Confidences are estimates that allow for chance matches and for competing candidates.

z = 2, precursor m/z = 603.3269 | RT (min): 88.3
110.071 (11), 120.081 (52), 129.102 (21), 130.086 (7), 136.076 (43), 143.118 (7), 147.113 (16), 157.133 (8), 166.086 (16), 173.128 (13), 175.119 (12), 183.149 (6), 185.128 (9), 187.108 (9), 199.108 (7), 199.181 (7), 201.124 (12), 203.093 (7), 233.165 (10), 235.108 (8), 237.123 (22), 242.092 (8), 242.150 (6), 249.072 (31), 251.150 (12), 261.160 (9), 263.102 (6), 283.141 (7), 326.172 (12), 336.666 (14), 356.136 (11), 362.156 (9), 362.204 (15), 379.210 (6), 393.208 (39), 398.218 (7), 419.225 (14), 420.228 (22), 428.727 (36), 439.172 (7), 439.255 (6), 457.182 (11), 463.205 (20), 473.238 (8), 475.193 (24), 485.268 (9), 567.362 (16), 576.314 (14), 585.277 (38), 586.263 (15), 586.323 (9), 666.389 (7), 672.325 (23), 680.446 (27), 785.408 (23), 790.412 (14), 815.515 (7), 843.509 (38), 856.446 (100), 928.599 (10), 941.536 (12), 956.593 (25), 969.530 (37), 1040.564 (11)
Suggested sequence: RGC[Carbamidomethyl]VQALALAF 99%
Mods: carbamidomethylation on C3
Calculated monoisotopic mass: 1204.6387 Da
Bonds covered: 5 of 10
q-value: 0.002
Protein: Tumor protein p53-inducible protein 13 (TP53I13, Q8NBR0)
Organism: Homo sapiens
Measured neutral mass: 1204.639 Da
Order taken from the database: R1-A6
Explained peaks: 120.081 is imm F | 166.086 is y1 | 237.123 is y2 | 336.666 is b6++ | 393.208 is b7++ | 428.727 is b8++ | 485.268 is b9++ | 672.325 is b6 | 785.408 is b7 | 856.446 is b8 | 941.536 is a9 | 969.530 is b9 | 1040.564 is b10

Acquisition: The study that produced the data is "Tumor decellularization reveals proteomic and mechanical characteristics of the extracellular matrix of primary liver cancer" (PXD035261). The sample material stems from Homo sapiens. The peptides come from proteins digested with trypsin. Acquired on Orbitrap Fusion Lumos with HCD.